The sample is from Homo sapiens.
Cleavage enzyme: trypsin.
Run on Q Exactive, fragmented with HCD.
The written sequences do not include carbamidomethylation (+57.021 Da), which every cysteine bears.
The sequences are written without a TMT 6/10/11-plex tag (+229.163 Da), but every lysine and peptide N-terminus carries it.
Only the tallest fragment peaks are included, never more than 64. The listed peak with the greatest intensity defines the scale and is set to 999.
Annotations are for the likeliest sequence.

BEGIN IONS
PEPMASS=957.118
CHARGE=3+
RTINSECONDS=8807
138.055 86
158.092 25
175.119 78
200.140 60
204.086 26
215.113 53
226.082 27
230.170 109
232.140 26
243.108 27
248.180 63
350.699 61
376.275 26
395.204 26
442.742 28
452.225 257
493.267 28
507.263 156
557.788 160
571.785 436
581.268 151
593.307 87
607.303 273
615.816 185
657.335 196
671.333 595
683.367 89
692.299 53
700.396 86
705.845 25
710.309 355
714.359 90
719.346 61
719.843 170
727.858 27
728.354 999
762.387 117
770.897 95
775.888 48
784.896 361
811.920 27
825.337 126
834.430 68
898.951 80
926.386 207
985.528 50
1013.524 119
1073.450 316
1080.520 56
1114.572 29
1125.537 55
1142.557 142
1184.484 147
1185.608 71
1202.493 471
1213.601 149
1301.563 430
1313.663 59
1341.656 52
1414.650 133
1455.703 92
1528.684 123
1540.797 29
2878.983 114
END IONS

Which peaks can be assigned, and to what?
{"175.119": "y1 +R", "232.140": "y2 +G", "395.204": "y3 +Y", "452.225": "y4 +G", "581.268": "y5 +E", "710.309": "y6 +E", "825.337": "y7 +D", "926.386": "y8 +T", "1073.450": "y9 +F", "1202.493": "y10 +E", "1301.563": "y11 +V", "1414.650": "y12 +L", "1528.684": "y13 +N", "700.396": "b4", "350.699": "b4(2+)", "442.742": "b6(2+) +PS", "1013.524": "b7 +E", "507.263": "b7(2+)", "1142.557": "b8 +E", "571.785": "b8(2+)", "1213.601": "b9 +A", "607.303": "b9(2+)", "1341.656": "b10 +Q", "671.333": "b10(2+)", "1455.703": "b11 +N", "728.354": "b11(2+)", "784.896": "b12(2+) +L", "834.430": "b13(2+) +V", "898.951": "b14(2+) +E", "1080.520": "b17(2+) +FTD", "158.092": "y1-17", "215.113": "y2-17", "692.299": "y6-18", "1184.484": "y10-18", "683.367": "b4-17", "1125.537": "b8-17", "719.346": "b11-18(2+)", "719.843": "b11-17(2+)", "775.888": "b12-18(2+)", "985.528": "a7", "1114.572": "a8", "1185.608": "a9", "1313.663": "a10", "243.108": "internal-QN", "230.170": "intact tag"}

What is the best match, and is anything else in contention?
{"ARENPSEEAQNLVEFTDEEGYGR": "almost certain"}

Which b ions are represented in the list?
b4, b6, b7, b8, b9, b10, b11, b12, b13, b14 and b17.

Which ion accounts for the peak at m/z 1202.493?
That's y10 at m/z 1202.493, in other words the last 10 residues (EFTDEEGYGR), charge 1+.

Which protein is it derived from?
Splicing factor 3A subunit 3 (SF3A3, Q12874), residues 116 to 138.